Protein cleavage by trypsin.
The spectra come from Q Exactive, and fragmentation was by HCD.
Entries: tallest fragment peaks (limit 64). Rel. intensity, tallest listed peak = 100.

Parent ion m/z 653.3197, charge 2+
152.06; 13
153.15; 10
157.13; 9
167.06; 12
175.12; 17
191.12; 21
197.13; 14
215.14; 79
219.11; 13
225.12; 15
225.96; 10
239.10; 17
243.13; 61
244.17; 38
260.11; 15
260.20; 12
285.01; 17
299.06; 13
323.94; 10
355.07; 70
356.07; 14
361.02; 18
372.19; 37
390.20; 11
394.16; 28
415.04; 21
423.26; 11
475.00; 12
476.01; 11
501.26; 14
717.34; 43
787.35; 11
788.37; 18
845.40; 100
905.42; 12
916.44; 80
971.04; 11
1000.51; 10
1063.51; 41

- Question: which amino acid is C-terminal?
  Lysine (K)

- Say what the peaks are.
  244.17 y2 +PK
501.26 y4 +EQ
717.34 y6 +SE
845.40 y8 +GA
916.44 y9 +A
1063.51 y10 +F
243.13 b2 +EL
390.20 b3 +F
225.12 b2-H2O
372.19 b3-H2O
215.14 a2
191.12 int. FA-CO
219.11 int. FA

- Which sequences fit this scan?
  ELFAGASEEQPK
Confidence: very high, 99%
Alternative assignments: none in contention

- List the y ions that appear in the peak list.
  y2, y4, y6, y8, y9 and y10.

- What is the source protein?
  Uncharacterized globin-like protein aq_211 (aq_211, O66586), residues 41 to 52.